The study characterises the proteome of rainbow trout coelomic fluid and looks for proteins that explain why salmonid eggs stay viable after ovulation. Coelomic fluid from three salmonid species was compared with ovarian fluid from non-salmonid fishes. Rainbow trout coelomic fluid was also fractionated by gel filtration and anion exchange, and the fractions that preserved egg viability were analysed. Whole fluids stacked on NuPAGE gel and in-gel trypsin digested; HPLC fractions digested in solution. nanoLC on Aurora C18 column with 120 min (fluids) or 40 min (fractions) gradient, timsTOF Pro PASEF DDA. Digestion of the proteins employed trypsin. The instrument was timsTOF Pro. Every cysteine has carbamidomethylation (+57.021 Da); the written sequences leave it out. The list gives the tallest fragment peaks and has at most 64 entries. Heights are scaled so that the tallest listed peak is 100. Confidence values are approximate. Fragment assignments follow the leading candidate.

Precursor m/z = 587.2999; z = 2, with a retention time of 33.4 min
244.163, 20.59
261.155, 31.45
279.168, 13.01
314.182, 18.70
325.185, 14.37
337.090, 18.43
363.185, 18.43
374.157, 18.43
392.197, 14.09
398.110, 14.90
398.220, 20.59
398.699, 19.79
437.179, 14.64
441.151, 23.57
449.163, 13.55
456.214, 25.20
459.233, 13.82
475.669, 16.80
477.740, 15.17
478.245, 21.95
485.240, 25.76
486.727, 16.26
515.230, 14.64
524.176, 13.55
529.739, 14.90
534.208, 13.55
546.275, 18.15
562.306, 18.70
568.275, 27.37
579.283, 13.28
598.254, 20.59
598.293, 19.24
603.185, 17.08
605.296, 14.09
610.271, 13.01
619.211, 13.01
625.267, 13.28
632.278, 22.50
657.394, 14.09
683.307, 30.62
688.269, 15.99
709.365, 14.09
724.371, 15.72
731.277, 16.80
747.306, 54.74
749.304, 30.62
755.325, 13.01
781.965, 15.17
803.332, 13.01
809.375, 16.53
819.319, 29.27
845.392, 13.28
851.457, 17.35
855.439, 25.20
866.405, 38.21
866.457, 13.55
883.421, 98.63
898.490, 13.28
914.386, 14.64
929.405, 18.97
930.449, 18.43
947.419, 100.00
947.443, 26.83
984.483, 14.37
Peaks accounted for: 947.42: y8, 883.42: y8-CH4SO, 747.31: y6, 261.16: y2, 683.31: y6-CH4SO, 485.24: y4, 632.28: y5, 398.22: y3, 929.41: y8-H2O, 374.16: y6^2+
Best candidate: LLSLDM(ox)SHNK [secure, 99%]
Modified residues: oxidation on M6 | Formula: C49H84N14O17S | Calculated mass: 1172.5860 Da | Precursor error: -0.6 ppm | Bond coverage: 6 of 9 | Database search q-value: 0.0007 | Precursor neutral mass: 1172.585 Da | Residues whose order the peaks leave open: S3-L4, N9-K10